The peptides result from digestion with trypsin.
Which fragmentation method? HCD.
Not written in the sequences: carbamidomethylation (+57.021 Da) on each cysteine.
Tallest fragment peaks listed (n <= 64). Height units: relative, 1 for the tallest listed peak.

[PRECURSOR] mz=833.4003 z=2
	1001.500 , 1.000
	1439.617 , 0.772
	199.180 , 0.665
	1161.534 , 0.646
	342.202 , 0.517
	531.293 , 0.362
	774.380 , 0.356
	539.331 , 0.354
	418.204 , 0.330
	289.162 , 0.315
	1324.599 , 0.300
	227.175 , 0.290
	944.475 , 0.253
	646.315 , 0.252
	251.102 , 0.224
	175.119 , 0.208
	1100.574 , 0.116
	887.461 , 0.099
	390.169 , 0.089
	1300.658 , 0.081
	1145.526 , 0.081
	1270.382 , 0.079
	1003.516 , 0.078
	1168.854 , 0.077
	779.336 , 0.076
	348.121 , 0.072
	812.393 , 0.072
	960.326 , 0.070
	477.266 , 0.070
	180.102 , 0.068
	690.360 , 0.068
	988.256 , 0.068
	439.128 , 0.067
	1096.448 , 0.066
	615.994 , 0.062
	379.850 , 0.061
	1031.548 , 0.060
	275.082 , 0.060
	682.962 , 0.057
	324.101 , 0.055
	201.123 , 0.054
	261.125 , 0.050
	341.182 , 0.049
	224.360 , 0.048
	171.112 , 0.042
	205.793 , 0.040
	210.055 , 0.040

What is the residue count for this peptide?
14 residues in total.

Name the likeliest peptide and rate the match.
LIDYCGGIQDIENR
Est. probability: 99%
Close rivals: none

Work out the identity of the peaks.
y9 (1001.500), y12 (1439.617), a2 (199.180), y10 (1161.534), b3 (342.202), y4 (531.293), y6 (774.380), y3 (418.204), y2 (289.162), y11 (1324.599), b2 (227.175), y8 (944.475), y5 (646.315), y1 (175.119), y7 (887.461), b7 (779.336), internal-DYC (439.128), internal-CGG (275.082), internal-YC (324.101), internal-GI (171.112)

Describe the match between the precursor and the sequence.
From the calculated m/z, 833.3987, an error of +1.9 ppm follows.

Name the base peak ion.
The ion y9 gives the peak at m/z 1001.500; it corresponds to the last 9 residues (GGIQDIENR), charge 1+.